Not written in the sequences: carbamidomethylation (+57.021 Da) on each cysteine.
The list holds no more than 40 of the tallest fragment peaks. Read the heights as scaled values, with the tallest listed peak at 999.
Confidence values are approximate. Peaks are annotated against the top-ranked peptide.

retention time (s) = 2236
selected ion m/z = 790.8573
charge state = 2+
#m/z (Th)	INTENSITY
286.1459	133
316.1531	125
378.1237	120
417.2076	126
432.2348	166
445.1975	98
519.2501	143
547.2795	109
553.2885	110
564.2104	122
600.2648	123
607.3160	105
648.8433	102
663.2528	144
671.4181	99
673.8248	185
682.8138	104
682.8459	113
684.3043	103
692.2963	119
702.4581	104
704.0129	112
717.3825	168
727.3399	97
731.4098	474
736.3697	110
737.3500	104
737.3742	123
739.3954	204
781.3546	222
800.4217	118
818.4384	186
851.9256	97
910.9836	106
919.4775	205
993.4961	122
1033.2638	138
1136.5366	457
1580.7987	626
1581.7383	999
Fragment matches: 432.2348 y3 +WAR | 818.4384 y7 | 919.4775 y8 +T | 1136.5366 y10 +GC | 682.8138 y12(2+) +VE | 316.1531 b3 +SEV | 445.1975 b4 +E | 800.4217 y7-H2O | 673.8248 y12-H2O(2+)
Match: SEVEGCTSIADWAR
Chance of being right: 0.90
Lower-ranked matches: n/a
Mods: only the fixed ones
Calculated mass: 1579.6937 Da
Neutral mass: 1579.700 Da
Residues whose order the peaks leave open: S1-E2, G5-C6, S8-D11, W12-R14

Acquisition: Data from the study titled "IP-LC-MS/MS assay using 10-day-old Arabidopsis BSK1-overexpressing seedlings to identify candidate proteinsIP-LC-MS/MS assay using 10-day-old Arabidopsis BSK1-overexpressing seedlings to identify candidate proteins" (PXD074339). Source organism: Arabidopsis thaliana. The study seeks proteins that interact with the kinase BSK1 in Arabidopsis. Recorded for this sample: material: seedlings; time: 10 days; extract: anti-GFP immunoprecipitation. Proteins were cut into peptides with trypsin. Fragmentation: CID; instrument: timsTOF Pro.